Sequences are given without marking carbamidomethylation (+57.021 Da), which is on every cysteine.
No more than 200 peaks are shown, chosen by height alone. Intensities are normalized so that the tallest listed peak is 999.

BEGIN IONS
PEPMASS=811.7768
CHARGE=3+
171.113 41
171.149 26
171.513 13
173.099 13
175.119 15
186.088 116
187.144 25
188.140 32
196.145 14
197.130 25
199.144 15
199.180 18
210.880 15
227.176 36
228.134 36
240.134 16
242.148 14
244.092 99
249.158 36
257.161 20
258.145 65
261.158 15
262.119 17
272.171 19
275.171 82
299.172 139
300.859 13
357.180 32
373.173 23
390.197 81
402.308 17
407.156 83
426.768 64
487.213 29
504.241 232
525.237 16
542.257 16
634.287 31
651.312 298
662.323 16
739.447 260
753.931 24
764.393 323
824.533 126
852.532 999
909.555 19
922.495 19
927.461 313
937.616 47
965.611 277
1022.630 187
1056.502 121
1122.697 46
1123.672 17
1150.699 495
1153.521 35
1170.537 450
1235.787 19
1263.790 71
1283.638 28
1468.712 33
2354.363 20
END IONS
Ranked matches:
1. GITRPTLIIGQINEYLFNDQK, 99%
PTMs: none | Precursor mass error: +0.9 ppm | Cleavages seen: 14 of 20 | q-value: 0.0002 | Source protein: Protein SirB1 N-terminal domain-containing protein (NVIE_002410, A0A060HMN0) | Precursor neutral mass: 2432.309 Da | Residues whose order the peaks leave open: G1-I2, T3-L7, Q20-K21
Marked peaks:
275.17: y2
390.20: y3
504.24: y4
651.31: y5
764.39: y6
927.46: y7
1056.50: y8
1170.54: y9
1283.64: y10
1468.71: y12
171.11: b2
739.45: b7
852.53: b8
426.77: b8(2+)
965.61: b9
1022.63: b10
1150.70: b11
1263.79: b12
753.93: b14(2+)
257.16: y2-18
258.15: y2-17
373.17: y3-17
487.21: y4-17
634.29: y5-17
1153.52: y9-17
824.53: a8
937.62: a9
1122.70: a11
1235.79: a12
186.09: int. GQ
199.18: int. LI-28
227.18: int. LI
228.13: int. IN
242.15: int. QI
244.09: int. NE
261.16: int. LF
262.12: int. FN
299.17: int. IGQ
357.18: int. INE
407.16: int. NEY

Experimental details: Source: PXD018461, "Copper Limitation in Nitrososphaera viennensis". Sample source (organism): Nitrososphaera viennensis EN76. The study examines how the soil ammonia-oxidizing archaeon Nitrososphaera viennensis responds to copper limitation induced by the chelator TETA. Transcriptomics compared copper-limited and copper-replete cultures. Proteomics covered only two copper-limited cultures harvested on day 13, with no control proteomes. Sample details: strain: EN76; material: cells; treatment: copper limitation (TETA chelator); time: 13 days; extract: TRIzol protein extract. Cleavage enzyme: trypsin. Which instrument? Q Exactive Plus. The software merged each recognised isotope cluster into one peak at charge 1.